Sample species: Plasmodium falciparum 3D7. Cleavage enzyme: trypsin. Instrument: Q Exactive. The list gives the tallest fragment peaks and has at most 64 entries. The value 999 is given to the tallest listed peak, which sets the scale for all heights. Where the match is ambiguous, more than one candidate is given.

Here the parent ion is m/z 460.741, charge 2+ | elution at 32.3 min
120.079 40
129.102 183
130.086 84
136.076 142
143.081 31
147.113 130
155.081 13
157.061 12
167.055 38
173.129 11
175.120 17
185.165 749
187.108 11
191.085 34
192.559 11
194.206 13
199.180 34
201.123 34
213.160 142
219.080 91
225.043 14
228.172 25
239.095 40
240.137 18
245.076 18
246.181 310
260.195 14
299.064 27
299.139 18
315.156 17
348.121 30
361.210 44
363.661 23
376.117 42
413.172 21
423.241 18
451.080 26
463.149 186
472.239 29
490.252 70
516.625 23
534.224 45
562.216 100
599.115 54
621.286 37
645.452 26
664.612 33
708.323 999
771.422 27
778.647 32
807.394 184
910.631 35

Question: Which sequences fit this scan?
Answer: IVSMEDVK
Match confidence: very high, 99%

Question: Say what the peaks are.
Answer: 147.11 -> y1, 246.18 -> y2, 361.21 -> y3, 490.25 -> y4, 621.29 -> y5, 708.32 -> y6, 807.39 -> y7, 213.16 -> b2, 129.10 -> y1-18, 130.09 -> y1-17, 228.17 -> y2-18, 472.24 -> y4-18, 185.17 -> a2, 187.11 -> internal VS, 191.09 -> internal SM-28, 219.08 -> internal SM, 245.08 -> internal ED, 348.12 -> internal SME, 376.12 -> internal MED, 463.15 -> internal SMED